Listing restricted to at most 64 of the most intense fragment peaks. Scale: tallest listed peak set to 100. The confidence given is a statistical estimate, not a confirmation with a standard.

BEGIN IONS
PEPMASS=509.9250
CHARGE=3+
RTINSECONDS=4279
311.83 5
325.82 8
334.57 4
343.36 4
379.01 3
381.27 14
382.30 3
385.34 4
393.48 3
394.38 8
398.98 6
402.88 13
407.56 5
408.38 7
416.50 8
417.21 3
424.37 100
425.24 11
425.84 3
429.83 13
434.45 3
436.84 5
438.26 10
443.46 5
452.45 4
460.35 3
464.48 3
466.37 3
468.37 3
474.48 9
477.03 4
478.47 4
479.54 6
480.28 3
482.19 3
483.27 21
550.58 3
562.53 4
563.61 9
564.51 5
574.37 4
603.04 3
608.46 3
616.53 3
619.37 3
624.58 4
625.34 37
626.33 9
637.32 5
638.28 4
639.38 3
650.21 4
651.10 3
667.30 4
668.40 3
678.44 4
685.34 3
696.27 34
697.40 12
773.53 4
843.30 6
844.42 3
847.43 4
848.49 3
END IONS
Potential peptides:
#1 HK(+4)WNDFAEDSLR(+6): toss-up, 50%
Observed mass: 1526.753 Da
Peak identities: {"y(3)": 381.27, "y(3) M+1": 382.30, "b(6) 2+": 416.50, "b(3)-H2O": 438.26, "y(5)": 625.34, "y(5) M+1": 626.33, "b(5)": 685.34, "y(6) or y(11) 2+": 696.27, "y(7)": 843.30, "y(7) M+1": 844.42}

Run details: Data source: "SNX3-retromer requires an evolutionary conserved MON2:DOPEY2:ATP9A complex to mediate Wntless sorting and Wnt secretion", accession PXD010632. The sample analysed here came from Homo sapiens. Sample details: strain: RPE-1; material: cell lysate; extract: GFP nanotrap immunoprecipitation; silac channels: GFP (light), GFP-SNX3 (medium), GFP-SNX12 (heavy). Peptides were generated by digestion with trypsin. The mass spectrometer used was LTQ Orbitrap Velos, with CID as the fragmentation method. Fragment masses are of low resolution, good to about 0.5 m/z.